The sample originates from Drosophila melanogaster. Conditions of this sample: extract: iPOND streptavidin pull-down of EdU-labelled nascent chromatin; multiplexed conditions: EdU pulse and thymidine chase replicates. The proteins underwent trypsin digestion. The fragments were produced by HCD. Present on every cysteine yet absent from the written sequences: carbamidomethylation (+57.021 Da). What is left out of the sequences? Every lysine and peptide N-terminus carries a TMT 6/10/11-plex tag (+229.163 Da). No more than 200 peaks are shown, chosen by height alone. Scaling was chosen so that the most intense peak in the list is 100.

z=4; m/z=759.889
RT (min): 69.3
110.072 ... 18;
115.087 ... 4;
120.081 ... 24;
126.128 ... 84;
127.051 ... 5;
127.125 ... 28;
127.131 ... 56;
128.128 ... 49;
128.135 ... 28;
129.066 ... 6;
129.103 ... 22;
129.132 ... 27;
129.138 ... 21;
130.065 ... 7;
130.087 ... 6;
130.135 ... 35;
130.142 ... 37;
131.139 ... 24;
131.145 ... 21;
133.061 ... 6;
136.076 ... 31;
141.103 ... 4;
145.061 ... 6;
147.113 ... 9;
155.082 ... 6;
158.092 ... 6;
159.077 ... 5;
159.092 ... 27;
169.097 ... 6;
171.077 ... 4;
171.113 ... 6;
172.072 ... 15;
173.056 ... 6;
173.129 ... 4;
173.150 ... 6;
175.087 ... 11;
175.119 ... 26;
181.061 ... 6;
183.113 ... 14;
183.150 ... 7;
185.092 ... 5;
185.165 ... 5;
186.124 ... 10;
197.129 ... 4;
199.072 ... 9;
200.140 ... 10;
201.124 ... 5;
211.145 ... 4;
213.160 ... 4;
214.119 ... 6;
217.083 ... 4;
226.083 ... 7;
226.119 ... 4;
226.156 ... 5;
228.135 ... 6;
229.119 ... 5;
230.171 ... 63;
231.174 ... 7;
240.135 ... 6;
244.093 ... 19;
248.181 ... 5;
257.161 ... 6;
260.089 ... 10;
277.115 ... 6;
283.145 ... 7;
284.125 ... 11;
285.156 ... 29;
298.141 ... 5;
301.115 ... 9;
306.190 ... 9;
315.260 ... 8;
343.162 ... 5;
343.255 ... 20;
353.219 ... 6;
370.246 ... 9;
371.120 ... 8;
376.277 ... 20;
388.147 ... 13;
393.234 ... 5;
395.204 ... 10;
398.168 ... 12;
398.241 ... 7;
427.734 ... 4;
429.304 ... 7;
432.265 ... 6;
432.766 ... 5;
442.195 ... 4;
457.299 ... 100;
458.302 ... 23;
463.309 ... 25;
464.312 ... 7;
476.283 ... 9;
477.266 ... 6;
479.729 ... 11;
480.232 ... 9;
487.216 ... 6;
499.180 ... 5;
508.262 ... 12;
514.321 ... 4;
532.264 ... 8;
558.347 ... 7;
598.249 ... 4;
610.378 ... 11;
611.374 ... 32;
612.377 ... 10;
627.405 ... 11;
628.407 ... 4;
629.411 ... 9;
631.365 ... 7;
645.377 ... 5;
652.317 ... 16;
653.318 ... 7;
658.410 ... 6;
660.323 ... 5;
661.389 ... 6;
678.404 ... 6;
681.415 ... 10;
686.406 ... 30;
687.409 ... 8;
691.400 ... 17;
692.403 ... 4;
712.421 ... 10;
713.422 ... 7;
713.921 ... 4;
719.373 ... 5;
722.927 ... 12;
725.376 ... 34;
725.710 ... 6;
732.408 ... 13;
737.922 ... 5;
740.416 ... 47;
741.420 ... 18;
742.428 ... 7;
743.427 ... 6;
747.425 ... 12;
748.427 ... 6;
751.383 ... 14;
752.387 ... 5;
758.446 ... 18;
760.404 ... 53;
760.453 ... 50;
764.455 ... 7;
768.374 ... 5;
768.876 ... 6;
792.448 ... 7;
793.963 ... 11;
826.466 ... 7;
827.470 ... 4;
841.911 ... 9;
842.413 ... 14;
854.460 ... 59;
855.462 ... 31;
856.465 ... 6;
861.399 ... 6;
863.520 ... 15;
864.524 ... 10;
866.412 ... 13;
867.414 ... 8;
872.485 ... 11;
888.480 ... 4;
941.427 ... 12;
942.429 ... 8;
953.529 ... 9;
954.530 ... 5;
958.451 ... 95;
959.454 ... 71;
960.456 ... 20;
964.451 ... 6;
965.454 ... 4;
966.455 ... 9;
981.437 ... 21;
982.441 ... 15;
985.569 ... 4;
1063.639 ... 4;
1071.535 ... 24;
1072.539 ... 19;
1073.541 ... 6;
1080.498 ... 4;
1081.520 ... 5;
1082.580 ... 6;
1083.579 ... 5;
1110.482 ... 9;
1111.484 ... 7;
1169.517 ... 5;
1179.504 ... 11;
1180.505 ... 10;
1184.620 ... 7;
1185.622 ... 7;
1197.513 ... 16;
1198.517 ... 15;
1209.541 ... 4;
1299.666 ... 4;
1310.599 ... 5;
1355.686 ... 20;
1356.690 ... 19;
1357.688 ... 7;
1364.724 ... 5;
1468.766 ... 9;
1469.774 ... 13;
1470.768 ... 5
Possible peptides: {"LNPGENVESGDQVIGNILPSNQHGYR": "99%"}
Mods: only the fixed ones; Calculated mass: 3035.5264 Da; Matched intensity: 55%; Cleavages seen: 17 of 25; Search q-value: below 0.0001; Taxon: Drosophila melanogaster
Assignments: y1 = 175.12, y3 = 395.20, y4 = 532.26, y5 = 660.32, y7 = 861.40, y8 = 958.45, y8++ = 479.73, y9 = 1071.54, y10 = 1184.62, y12 = 1355.69, y13 = 1468.77, b1 = 343.26, b2 = 457.30, b4 = 611.37, b5 = 740.42, b6 = 854.46, b7 = 953.53, b8 = 1082.58, y1-NH3 = 158.09, y8-NH3 = 941.43, a1 = 315.26, a2 = 429.30, a5 = 712.42, a6 = 826.47, SGD internal = 260.09, PGE internal = 284.13, IGN internal = 285.16, GEN internal = 301.12, ENV internal = 343.16, SGDQ internal = 388.15, NPGE internal = 398.17, QVIG internal = 398.24, imm H = 110.07, imm Y = 136.08, whole tag = 230.17, reporter ion = 126.13, reporter ion = 127.13, reporter ion = 127.13, reporter ion = 128.13, reporter ion = 128.14, reporter ion = 129.13, reporter ion = 129.14, reporter ion = 130.14, reporter ion = 130.14, reporter ion = 131.14, reporter ion = 131.15, whole tag isotope = 231.17, b2 isotope = 458.30, y8++ isotope = 480.23, b4 isotope = 612.38, a5 isotope = 713.42, b5 isotope = 741.42, b5 2nd isotope = 742.43, b5 3rd isotope = 743.43, a6 isotope = 827.47, b6 isotope = 855.46, b6 2nd isotope = 856.47, y8-NH3 isotope = 942.43, b7 isotope = 954.53, y8 isotope = 959.45, y8 2nd isotope = 960.46, y9 isotope = 1072.54, y9 2nd isotope = 1073.54, b8 isotope = 1083.58, y10 isotope = 1185.62, y12 isotope = 1356.69, y12 2nd isotope = 1357.69, y13 isotope = 1469.77, y13 2nd isotope = 1470.77